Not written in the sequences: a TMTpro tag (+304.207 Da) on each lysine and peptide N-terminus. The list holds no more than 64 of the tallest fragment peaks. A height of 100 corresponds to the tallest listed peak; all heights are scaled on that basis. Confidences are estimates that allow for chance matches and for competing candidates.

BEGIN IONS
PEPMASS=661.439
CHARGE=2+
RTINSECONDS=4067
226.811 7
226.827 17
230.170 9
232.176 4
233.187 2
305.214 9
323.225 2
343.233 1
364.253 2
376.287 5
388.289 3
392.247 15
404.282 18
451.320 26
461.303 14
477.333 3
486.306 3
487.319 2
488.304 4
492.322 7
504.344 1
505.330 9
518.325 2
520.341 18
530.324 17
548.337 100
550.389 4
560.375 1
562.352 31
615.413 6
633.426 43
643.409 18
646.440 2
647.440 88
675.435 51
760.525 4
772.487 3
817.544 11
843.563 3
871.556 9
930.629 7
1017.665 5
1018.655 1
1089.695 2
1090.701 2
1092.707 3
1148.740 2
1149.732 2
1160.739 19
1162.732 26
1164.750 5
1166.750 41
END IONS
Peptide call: SLGLPVK - good / SLGIPVK - speculative
The I/L forms fit the peaks equally well.
Mods: only the fixed ones; Formula: C49[13C]14H110N10[15N]4O15; Calculated monoisotopic mass: 1320.8626 Da; Cleavages seen: 6 of 6; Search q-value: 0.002; Source protein: Uncharacterized protein (B9G79_10100, A0A1Z3N8U1); Organism: Bdellovibrio bacteriovorus; Precursor neutral mass: 1320.863 Da; Order taken from the database: none
Assignments (best match):
451.32: y1+
550.39: y2+
647.44: y3+
760.53: y4+
817.54: y5+
930.63: y6+
392.25: b1+
505.33: b2+
562.35: b3+
675.44: b4+
772.49: b5+
871.56: b6+
487.32: b2-H2O+
364.25: a1+
477.33: a2+
843.56: a6+
305.21: intact tag

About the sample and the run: The protease used was trypsin. Mass spectrometer: Orbitrap Fusion Lumos.